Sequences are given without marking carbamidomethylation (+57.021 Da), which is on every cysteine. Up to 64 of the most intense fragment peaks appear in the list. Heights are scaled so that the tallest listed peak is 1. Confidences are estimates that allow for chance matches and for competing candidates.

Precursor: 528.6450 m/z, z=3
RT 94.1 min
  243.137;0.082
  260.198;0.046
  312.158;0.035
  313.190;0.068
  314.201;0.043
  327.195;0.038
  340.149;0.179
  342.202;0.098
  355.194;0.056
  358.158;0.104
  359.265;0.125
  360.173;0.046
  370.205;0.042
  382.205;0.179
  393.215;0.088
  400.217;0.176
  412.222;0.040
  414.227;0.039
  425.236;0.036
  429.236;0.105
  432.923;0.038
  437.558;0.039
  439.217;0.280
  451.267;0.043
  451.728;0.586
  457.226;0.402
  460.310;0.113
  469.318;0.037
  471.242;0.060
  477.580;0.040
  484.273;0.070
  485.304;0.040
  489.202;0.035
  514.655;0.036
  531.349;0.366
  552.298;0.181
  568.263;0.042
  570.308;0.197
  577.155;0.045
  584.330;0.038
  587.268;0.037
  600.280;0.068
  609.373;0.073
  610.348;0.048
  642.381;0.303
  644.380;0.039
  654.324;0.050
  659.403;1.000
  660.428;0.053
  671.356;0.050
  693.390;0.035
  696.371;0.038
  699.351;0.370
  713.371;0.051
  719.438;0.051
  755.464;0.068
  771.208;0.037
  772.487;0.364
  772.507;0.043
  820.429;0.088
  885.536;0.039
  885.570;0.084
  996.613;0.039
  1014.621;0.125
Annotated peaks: 260.20 [y2] | 340.15 [b3-H2O] | 342.20 [EVI internal] | 358.16 [b3] | 359.27 [y3] | 400.22 [QATV internal] | 439.22 [b4-H2O] | 457.23 [b4] | 460.31 [y4] | 471.24 [EVIE internal] | 484.27 [EIIQ internal] | 531.35 [y5] | 552.30 [b5-H2O] | 570.31 [b5] | 642.38 [y6-NH3] | 659.40 [y6] | 671.36 [a6] | 699.35 [b6] | 755.46 [y7-NH3] | 772.49 [y7] | 885.57 [y8] | 1014.62 [y9]
Plausible peptides:
- EVEVIEIIQATVIK - 99%
Modified residues: none
Formula: C72H126N16O23
Calculated mass: 1582.9182 Da
Error: -3.2 ppm
Matched intensity: 64%
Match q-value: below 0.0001
Protein: Major vault protein (MVP, Q3SYU9)
Taxon: Bos taurus
Neutral mass: 1582.913 Da

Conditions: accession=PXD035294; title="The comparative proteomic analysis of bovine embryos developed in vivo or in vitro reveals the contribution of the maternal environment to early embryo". Sample species: Bos taurus. Sample conditions: material: pool of 4 embryos; time: 8-12 cell stage. Protease used: trypsin. The spectra were recorded on timsTOF.